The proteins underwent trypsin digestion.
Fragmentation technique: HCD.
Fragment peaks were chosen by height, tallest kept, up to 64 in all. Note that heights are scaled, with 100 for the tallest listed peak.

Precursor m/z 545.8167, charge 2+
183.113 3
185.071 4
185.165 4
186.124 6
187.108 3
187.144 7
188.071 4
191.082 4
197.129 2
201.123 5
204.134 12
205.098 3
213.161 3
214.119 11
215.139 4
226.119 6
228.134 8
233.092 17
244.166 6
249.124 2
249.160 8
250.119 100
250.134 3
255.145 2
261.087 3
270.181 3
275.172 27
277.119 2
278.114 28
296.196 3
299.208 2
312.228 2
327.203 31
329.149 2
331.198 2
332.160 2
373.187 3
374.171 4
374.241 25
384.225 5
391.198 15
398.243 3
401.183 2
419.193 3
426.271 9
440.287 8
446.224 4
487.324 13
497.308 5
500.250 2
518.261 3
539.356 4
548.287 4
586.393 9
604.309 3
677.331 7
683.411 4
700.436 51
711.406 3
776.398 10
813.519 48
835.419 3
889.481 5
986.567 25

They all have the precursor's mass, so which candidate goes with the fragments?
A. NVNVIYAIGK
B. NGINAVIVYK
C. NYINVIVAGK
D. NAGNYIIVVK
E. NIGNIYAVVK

C, that is, NYINVIVAGK. Count of matched b and y ions: 2 for A, 0 for B, 11 for C, 0 for D and 1 for E.

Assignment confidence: 99%
Peak labels: 185.165 [VI-CO internal]; 186.124 [y2-H2O]; 187.108 [y2-NH3]; 204.134 [y2]; 213.161 [VI internal]; 214.119 [NV internal]; 228.134 [IN internal]; 244.166 [y5++]; 250.119 [a2]; 261.087 [b2-NH3]; 275.172 [y3]; 278.114 [b2]; 312.228 [VIV internal]; 327.203 [INV internal]; 373.187 [b3-H2O]; 374.171 [b3-NH3]; 374.241 [y4]; 391.198 [b3]; 426.271 [NVIV internal]; 440.287 [INVI internal]; 487.324 [y5]; 586.393 [y6]; 604.309 [b5]; 683.411 [y7-NH3]; 700.436 [y7]; 813.519 [y8]